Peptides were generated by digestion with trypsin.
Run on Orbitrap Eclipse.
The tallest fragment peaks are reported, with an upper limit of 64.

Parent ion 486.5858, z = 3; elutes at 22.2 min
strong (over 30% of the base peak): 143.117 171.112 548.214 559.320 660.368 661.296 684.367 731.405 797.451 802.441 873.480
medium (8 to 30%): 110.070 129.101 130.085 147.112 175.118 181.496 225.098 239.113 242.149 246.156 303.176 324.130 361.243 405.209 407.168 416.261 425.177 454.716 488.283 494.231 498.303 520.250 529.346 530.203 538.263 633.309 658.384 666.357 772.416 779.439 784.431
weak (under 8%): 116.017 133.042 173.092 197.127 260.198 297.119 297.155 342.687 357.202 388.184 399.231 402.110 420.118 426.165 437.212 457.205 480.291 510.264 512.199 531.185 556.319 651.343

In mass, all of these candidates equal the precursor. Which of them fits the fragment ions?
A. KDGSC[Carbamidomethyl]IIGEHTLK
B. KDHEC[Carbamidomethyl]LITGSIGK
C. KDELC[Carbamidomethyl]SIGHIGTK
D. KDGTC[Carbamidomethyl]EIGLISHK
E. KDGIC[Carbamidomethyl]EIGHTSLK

Answer: A
Matches among the b and y ions: 11 for A, 1 for B, 1 for C, 1 for D and 3 for E.

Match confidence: very high
Fragment assignments: 110.070 = imm. H, 129.101 = y1-H2O, 130.085 = y1-NH3, 133.042 = imm. C(cam), 147.112 = y1, 260.198 = y2, 324.130 = internal GEH, 342.687 = y6++, 361.243 = y3, 388.184 = b4, 399.231 = y7++, 420.118 = internal DGSC[Carbamidomethyl], 425.177 = internal GEHT, 437.212 = internal IGEH, 480.291 = y4-H2O, 498.303 = y4, 530.203 = b5-H2O, 531.185 = b5-NH3, 548.214 = b5, 661.296 = b6, 666.357 = y6-H2O, 684.367 = y6, 779.439 = y7-H2O, 797.451 = y7
Probably mixed in: VAAATAIEAR/2 at m/z 486.78, with 171.112 = b2, 175.118 = y1, 242.149 = b3, 246.156 = y2, 488.283 = y4, 559.320 = y5, 660.368 = y6, 731.405 = y7, 802.441 = y8, 873.480 = y9